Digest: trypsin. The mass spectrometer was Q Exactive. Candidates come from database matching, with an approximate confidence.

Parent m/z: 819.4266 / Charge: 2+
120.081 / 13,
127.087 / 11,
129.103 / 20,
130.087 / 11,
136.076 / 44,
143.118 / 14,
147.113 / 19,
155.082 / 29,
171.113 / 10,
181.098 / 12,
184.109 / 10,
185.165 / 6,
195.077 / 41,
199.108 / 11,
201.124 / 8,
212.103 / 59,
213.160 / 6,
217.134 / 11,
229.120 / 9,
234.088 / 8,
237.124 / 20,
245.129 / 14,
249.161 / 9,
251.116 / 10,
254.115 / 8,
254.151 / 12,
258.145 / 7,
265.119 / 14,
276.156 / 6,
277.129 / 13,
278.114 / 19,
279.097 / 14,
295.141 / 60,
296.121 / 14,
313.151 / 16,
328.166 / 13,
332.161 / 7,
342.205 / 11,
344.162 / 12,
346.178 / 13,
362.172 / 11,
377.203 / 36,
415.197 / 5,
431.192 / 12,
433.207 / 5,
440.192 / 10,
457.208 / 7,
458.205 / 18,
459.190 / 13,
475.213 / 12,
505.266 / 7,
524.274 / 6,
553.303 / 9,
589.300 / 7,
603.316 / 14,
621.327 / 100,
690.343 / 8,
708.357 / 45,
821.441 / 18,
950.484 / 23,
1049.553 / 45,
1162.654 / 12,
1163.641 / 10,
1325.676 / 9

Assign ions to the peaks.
[(621.327, "y5"), (295.141, "b3-18"), (212.103, "b2"), (708.357, "y6"), (1049.553, "y9"), (136.076, "immonium Y"), (195.077, "b2-17"), (377.203, "y3"), (950.484, "y8"), (237.124, "int TY-28"), (129.103, "y1-18"), (147.113, "y1"), (458.205, "b4-18"), (821.441, "y7"), (313.151, "b3"), (265.119, "int TY"), (603.316, "y5-18"), (245.129, "int PF"), (120.081, "immonium F"), (328.166, "int PFT-18"), (346.178, "int PFT"), (459.190, "b4-17"), (344.162, "int PTY-18"), (181.098, "int PT-18"), (342.205, "int IVE"), (217.134, "int PF-28"), (362.172, "int PTY"), (199.108, "int PT"), (130.087, "y1-17"), (171.113, "int PT-28"), (184.109, "a2"), (229.120, "int VE"), (690.343, "y6-18"), (201.124, "int IS"), (258.145, "y2-18"), (505.266, "int YIVE"), (589.300, "b5"), (332.161, "int SPF"), (276.156, "y2"), (524.274, "y4"), (185.165, "int IV-28"), (213.160, "int IV"), (433.207, "int SPFT")]

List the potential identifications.
NPTYIVEISPFTEK - secure, 99%